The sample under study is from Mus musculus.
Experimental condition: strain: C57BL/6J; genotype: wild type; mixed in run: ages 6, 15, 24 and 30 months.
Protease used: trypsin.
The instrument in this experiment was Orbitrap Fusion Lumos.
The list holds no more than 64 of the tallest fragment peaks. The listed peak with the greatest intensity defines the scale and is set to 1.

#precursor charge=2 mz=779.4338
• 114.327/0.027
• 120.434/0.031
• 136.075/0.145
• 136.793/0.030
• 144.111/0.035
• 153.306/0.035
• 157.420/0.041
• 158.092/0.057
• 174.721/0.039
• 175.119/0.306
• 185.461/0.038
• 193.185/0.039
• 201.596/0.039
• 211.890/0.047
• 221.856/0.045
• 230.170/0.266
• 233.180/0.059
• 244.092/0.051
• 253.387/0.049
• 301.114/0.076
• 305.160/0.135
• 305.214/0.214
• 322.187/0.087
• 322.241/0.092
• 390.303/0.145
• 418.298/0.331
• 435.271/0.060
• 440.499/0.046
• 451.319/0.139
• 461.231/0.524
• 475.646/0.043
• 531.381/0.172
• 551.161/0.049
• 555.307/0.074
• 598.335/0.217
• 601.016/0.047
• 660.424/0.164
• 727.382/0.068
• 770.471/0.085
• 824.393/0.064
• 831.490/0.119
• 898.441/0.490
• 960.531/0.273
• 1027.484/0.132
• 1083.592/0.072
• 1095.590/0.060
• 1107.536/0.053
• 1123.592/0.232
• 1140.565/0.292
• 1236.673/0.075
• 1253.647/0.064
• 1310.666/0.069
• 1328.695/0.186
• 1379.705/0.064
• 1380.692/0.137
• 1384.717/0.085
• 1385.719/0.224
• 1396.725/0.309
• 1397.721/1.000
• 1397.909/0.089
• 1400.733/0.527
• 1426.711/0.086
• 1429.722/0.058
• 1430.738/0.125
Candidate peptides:
#1 [+304.2071]-LIEGNEYIFR (50%)
#2 [+304.2071]-LLEGNEYIFR (50%)
The sequence fits with Ile and with Leu.
Peaks accounted for for the first candidate:
175.119	y1
322.187	y2
435.271	y3
598.335	y4
727.382	y5
898.441	y7
1027.484	y8
1140.565	y9
418.298	b1
531.381	b2
660.424	b3
831.490	b5
960.531	b6
1123.592	b7
1236.673	b8
158.092	y1-NH3
305.160	y2-NH3
824.393	y6-NH3
390.303	a1
301.114	internal EGN
136.075	Y immonium
305.214	tag ion